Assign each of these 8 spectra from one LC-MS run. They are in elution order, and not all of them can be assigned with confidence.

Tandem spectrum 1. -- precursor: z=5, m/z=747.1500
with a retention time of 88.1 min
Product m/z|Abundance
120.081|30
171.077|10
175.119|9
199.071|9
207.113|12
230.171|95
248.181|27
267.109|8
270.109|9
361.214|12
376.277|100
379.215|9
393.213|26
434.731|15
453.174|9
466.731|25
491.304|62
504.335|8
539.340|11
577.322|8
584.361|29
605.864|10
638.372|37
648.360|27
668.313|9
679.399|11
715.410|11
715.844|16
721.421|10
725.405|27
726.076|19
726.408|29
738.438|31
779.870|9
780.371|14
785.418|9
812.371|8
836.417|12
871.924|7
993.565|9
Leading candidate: [TMT6plex]-M[Oxidation]TVAHM[Oxidation]WFDNQIHEADTTEDQSGTSFDK[TMT6plex] (90%)
Ions assigned: y1 376.28, y2 491.30, y3 638.37, y4 725.41, b3 577.32, b4 648.36, b5 785.42, b5(2+) 393.21, b6(2+) 466.73, b4-64 584.36, b5-64 721.42, HE internal 267.11, HEAD internal 453.17, immonium F 120.08, intact tag 230.17

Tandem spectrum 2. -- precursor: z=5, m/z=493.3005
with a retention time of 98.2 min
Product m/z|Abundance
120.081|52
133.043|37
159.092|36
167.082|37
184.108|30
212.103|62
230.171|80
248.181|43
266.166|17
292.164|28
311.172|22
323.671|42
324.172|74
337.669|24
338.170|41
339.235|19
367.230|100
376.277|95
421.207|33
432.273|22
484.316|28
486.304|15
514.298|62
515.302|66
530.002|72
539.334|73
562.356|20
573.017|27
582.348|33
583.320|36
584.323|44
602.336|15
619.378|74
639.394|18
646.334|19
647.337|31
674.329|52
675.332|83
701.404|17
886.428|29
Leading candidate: [TMT6plex]-K[TMT6plex]FAYLGRLAHEVGWK[TMT6plex] (55%)
Ions assigned: y1 376.28, y2 562.36, y3 619.38, b7(3+) 432.27, b10(3+) 539.33, b11(3+) 582.35, b7-17(2+) 639.39, immonium F 120.08, immonium W 159.09, intact tag 230.17

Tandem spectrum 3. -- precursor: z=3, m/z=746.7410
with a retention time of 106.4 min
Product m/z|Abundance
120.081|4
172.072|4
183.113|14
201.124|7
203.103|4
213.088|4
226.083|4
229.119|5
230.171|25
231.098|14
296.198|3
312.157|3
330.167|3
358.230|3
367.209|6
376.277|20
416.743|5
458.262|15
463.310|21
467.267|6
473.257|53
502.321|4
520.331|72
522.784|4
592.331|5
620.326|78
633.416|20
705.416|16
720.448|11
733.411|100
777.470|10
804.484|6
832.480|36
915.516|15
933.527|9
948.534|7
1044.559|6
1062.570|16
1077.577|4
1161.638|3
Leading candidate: [TMT6plex]-GADFLVTEVENGGSLGSK[TMT6plex] (99%)
Ions assigned: y1 376.28, y2 463.31, y3 520.33, y4 633.42, y5 720.45, y6 777.47, y8 948.53, y9 1077.58, b2 358.23, b3 473.26, b4 620.33, b5 733.41, b6 832.48, b7 933.53, b8 1062.57, b9 1161.64, y3-18 502.32, b7-18 915.52, b8-18 1044.56, a4 592.33, a5 705.42, a6 804.48, NG internal 172.07, VT-18 internal 183.11, VT internal 201.12, TE-28 internal 203.10, TE-18 internal 213.09, EV internal 229.12, TE internal 231.10, VTE-18 internal 312.16, VTE internal 330.17, immonium F 120.08, intact tag 230.17

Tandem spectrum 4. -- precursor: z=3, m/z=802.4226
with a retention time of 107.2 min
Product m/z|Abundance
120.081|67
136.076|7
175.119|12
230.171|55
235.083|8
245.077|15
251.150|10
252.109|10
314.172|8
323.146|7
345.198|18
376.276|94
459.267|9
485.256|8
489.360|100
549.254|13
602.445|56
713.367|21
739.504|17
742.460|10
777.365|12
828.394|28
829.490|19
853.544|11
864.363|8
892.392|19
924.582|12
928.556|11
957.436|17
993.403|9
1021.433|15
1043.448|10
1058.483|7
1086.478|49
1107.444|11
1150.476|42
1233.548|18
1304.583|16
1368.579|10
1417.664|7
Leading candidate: [TMT6plex]-DGM[Oxidation]LDDEEFALANHLIK[TMT6plex] (99%)
Ions assigned: y1 376.28, y2 489.36, y3 602.45, y4 739.50, y5 853.54, y6 924.58, b1 345.20, b3 549.25, b5 777.37, b6 892.39, b7 1021.43, b8 1150.48, b10 1368.58, b3-64 485.26, b5-64 713.37, b6-64 828.39, b7-64 957.44, b8-64 1086.48, b9-64 1233.55, b10-64 1304.58, b11-64 1417.66, DE internal 245.08, HL internal 251.15, NH internal 252.11, ANH internal 323.15, immonium F 120.08, intact tag 230.17
Probable co-eluting peptide: [TMT6plex]-ENEM[Oxidation]DENLEQVSGIIGNLR, charge 3, m/z 802.40; its peaks: y1 175.12, y4 459.27, y7 742.46, y8 829.49, b5 864.36, y9 928.56, b6 993.40, b7 1107.44

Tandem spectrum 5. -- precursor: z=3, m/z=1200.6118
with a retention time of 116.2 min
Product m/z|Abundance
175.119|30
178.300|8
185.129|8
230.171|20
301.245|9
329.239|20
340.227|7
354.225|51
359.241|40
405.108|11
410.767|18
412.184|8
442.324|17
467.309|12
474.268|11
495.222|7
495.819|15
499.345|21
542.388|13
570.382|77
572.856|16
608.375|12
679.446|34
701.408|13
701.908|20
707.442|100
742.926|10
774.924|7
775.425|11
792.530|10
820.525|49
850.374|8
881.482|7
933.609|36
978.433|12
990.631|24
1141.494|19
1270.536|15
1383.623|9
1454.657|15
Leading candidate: [TMT6plex]-VLGAHILGPGAGEM[Oxidation]VNEAALALEYGASC[Carbamidomethyl]EDIAR (99%)
Ions assigned: y1 175.12, y3 359.24, y4 474.27, y7 850.37, y9 978.43, y10 1141.49, y11 1270.54, y12 1383.62, y13 1454.66, b1 329.24, b2 442.32, b3 499.35, b4 570.38, b5 707.44, b5(2+) 354.23, b6 820.53, b6(2+) 410.77, b7 933.61, b7(2+) 467.31, b8 990.63, b8(2+) 495.82, b10(2+) 572.86, b11(2+) 608.38, b13(2+) 701.41, b14(2+) 774.92, b16(2+) 881.48, a1 301.25, a4 542.39, a5 679.45, a6 792.53, AL internal 185.13, C[Carbamidomethyl]ED internal 405.11, PGAGE internal 412.18, intact tag 230.17, b13(2+)+i 701.91, b14(2+)+i 775.43

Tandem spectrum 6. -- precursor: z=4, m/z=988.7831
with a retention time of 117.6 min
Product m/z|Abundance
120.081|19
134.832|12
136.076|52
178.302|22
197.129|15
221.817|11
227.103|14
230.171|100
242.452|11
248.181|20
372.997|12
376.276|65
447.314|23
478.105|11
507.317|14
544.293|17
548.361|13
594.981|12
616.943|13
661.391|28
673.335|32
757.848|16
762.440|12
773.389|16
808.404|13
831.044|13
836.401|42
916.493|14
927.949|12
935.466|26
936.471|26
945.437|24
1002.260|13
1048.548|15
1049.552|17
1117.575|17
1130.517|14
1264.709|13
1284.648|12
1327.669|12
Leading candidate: [TMT6plex]-GQEEYVLSYEPVNQQEVNYTRPVIILGPMK[TMT6plex] (90%)
Ions assigned: y1 376.28, y2 507.32, y4 661.39, b3 544.29, b4 673.34, b5 836.40, b6 935.47, b7 1048.55, b8-18 1117.58, a5 808.40, immonium Y 136.08, intact tag 230.17, b6+i 936.47, b7+i 1049.55

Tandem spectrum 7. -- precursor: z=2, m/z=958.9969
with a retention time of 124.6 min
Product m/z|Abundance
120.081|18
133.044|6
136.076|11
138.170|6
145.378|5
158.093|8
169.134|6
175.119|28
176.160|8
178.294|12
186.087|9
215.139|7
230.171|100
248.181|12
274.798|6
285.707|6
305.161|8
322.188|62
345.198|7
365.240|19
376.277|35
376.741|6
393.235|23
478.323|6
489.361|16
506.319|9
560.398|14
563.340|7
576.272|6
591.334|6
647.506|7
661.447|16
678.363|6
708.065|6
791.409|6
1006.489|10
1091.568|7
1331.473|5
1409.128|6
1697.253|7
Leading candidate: [TMT6plex]-YLGPAC[Carbamidomethyl]DLTLFDFR (90%)
Ions assigned: y1 175.12, y2 322.19, b1 393.24, b2 506.32, b3 563.34, b7 1006.49, y1-17 158.09, y2-17 305.16, a1 365.24, a2 478.32, immonium F 120.08, immonium C(cam) 133.04, immonium Y 136.08, intact tag 230.17

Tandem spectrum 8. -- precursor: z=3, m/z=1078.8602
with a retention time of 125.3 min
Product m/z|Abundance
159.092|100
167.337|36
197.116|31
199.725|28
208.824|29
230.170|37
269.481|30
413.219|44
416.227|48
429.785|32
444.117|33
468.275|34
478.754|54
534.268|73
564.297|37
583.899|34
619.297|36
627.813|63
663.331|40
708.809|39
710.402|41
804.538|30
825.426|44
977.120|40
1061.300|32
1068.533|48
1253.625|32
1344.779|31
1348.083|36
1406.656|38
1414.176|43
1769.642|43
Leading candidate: [TMT6plex]-HTEIDNQWAILDVLDTAGQEEFSAM[Oxidation]R (60%)
Ions assigned: b2 468.28, b4 710.40, b5 825.43, b5(2+) 413.22, b7(2+) 534.27, y4-64 416.23, y13-64 1406.66, immonium W 159.09, intact tag 230.17

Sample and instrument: Sample: Mus musculus. Sample details: material: spinal cord, Triton X-100 insoluble fraction; extract: 0.5% Triton X-100 insoluble fraction. Cleavage enzyme: trypsin. Recorded on Orbitrap Fusion Lumos.